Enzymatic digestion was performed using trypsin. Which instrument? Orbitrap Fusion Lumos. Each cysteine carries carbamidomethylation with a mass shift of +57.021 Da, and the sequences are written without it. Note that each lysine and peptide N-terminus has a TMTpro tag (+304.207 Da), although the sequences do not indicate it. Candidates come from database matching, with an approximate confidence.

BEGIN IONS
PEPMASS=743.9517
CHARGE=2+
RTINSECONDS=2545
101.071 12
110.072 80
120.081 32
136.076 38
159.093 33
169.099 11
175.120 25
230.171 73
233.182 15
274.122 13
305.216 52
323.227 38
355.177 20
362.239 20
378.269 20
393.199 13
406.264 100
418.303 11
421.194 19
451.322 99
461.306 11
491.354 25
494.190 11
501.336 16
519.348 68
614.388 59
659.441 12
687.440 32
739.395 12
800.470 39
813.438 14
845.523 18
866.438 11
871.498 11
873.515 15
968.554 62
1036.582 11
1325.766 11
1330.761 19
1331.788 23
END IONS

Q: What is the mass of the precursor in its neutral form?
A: That works out to 1485.889 Da: (m/z − 1.00728) × 2.

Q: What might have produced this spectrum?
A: TLPAWYK
ID confidence: very high, 99%

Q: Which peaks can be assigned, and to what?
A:
* 136.076 = immonium Y
* 159.093 = immonium W
* 169.099 = int PA
* 305.216 = cleaved tag
* 355.177 = int PAW
* 378.269 = a1
* 406.264 = b1
* 451.322 = y1
* 491.354 = a2
* 501.336 = b2-H2O
* 519.348 = b2
* 614.388 = y2
* 659.441 = a4
* 687.440 = b4
* 800.470 = y3
* 845.523 = a5
* 871.498 = y4
* 873.515 = b5
* 968.554 = y5
* 1036.582 = b6

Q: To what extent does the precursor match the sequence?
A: Using the theoretical m/z of 743.9493, one obtains an error of +3.2 ppm.

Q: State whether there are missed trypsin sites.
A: Zero.